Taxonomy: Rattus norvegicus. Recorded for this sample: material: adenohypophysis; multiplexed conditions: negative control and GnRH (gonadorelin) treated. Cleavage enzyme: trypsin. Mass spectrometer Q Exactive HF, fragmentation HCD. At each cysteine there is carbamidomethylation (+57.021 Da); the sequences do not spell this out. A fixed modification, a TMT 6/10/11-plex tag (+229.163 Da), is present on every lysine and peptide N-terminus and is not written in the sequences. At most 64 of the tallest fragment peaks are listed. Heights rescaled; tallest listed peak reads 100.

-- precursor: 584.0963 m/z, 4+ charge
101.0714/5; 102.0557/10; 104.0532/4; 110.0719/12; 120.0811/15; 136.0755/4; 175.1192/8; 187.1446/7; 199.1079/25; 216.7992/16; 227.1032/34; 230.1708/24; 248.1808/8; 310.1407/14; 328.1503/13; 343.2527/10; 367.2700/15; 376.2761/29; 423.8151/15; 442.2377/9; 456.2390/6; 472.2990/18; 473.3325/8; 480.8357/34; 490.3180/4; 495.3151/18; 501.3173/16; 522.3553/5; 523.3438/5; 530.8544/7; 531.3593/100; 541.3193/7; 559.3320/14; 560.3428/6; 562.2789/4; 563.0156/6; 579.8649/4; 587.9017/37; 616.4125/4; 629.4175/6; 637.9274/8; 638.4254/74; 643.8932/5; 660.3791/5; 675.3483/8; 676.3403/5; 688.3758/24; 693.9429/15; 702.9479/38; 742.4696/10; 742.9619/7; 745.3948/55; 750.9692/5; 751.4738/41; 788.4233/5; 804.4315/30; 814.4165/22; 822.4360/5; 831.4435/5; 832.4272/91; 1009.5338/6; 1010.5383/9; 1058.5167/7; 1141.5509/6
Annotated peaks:
531.3593,y5 2+
832.4272,b6
638.4254,y7 2+
745.3948,b5
751.4738,y9 2+
702.9479,y8 2+
587.9017,y6 2+
480.8357,y4 2+
227.1032,PE internal
804.4315,a6
376.2761,y1
199.1079,PE-CO internal
688.3758,b4
230.1708,whole tag
814.4165,b6-H2O
472.2990,b2
501.3173,y9 3+
367.2700,y2 2+
423.8151,y3 2+
693.9429,y8-H2O 2+
310.1407,PET-H2O internal
559.3320,b3
328.1503,PET internal
742.4696,y9-H2O 2+
102.0557,immonium E
343.2527,b1
742.9619,y9-NH3 2+
1058.5167,b8
541.3193,b3-H2O
629.4175,y7-H2O 2+
1141.5509,b9-H2O
522.3553,y5-H2O 2+
660.3791,a4
Likeliest peptide: LESEGSPETLTNLKK, probability 0.99
Modifications: only the fixed ones
Calculated mass: 2332.3458 Da
Precursor mass error: +4.4 ppm
Matched intensity: 79%
Cleavages seen: 14 of 14
From protein: Very-long-chain (3R)-3-hydroxyacyl-CoA dehydratase (Hacd3, A6J5D7)
Position in protein: 133-147
Species: Rattus norvegicus
Neutral mass: 2332.356 Da